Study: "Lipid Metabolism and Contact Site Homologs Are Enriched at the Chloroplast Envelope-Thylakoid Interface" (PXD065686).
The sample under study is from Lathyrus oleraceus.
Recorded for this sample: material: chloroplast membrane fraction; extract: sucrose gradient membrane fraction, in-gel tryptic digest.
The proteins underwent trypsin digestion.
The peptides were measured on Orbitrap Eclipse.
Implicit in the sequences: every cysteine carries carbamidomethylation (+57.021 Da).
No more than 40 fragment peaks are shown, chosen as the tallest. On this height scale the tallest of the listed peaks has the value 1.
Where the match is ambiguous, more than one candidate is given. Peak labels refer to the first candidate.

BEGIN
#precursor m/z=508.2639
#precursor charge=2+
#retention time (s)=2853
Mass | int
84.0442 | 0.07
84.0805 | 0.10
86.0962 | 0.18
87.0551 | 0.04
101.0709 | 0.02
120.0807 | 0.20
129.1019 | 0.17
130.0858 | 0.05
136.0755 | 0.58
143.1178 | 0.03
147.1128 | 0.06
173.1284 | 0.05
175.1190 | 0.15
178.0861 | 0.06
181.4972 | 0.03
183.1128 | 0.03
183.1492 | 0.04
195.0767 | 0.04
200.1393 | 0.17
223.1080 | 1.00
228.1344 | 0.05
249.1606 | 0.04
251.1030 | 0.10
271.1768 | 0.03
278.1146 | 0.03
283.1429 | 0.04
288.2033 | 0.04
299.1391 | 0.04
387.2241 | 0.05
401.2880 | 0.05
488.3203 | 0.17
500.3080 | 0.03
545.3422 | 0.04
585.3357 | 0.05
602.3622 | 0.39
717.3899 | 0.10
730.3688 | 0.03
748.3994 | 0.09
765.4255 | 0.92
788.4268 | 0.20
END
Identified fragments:
175.12	y1
288.20	y2
401.29	y3
488.32	y4
602.36	y5
765.43	y6
251.10	b2
271.18	y2-NH3
585.34	y5-NH3
748.40	y6-NH3
223.11	a2
278.11	int(YN)
86.10	imm L/I
87.06	imm N
136.08	imm Y
Best match: SYYNSLIR
Certainty: very high, 99%
Formula: C46H70N12O14
Calculated monoisotopic mass: 1014.5134 Da
Error: -0.2 ppm
Explained intensity: 69%
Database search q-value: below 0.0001
Source protein: Uncharacterized protein (KIW84_031071, A0A9D4XPS4)
Neutral mass: 1014.513 Da
Order not fixed by the main ion series: S1-Y2